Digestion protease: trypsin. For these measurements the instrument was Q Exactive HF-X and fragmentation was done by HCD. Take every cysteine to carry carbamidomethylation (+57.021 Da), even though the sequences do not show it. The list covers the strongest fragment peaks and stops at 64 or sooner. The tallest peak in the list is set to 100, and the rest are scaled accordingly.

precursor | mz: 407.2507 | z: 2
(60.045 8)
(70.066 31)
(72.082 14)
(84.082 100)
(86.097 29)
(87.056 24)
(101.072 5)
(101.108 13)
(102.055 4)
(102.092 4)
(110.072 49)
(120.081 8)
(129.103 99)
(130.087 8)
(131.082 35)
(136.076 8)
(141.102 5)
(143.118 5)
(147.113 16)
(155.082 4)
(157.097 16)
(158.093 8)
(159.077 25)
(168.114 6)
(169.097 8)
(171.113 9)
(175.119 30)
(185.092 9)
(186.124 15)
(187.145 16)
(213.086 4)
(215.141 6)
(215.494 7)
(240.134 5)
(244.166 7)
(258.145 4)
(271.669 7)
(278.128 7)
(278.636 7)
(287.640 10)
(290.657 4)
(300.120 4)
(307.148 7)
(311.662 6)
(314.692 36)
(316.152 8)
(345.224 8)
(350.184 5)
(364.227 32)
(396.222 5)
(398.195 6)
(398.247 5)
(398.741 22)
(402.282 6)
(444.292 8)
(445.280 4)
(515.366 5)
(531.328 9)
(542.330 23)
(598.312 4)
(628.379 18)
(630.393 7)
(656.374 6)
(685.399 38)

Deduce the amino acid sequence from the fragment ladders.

Converting the precursor at m/z 407.2507 (2+) to neutral mass gives 812.487 Da.

y ladder from the C-terminus, baseline water + proton = 19.018:
y1 175.119: +156.101 = R
y3 345.224: +170.105 = perhaps A + V, or G + L/I (order unknown)
y4 444.292: +99.068 = V
y5 531.328: +87.036 = S
y6 628.379: +97.051 = P
y7 685.399: +57.020 = G
Delta mass, final y ion to intact peptide (MH+): 128.10 = K

These steps get as far as KGPSV[170.105]R, leaving the gaps open.

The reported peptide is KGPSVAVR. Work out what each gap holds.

The gap of 170.105 is AV, calculated 170.106.
Its calculated mass is 812.487 Da, and the precursor gives 812.487.

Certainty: 0.99
Annotated peaks:
175.119  y1 +R
345.224  y3 +AV
444.292  y4 +V
531.328  y5 +S
628.379  y6 +P
314.692  y6 2+
685.399  y7 +G
186.124  b2 +KG
158.093  y1-NH3
168.114  b2-H2O
169.097  b2-NH3
101.108  a1
398.247  prec-H2O 2+
398.741  prec-NH3 2+
240.134  internal SVA-H2O
258.145  internal SVA
60.045  imm. S
70.066  imm. P
72.082  imm. V
84.082  imm. K-NH3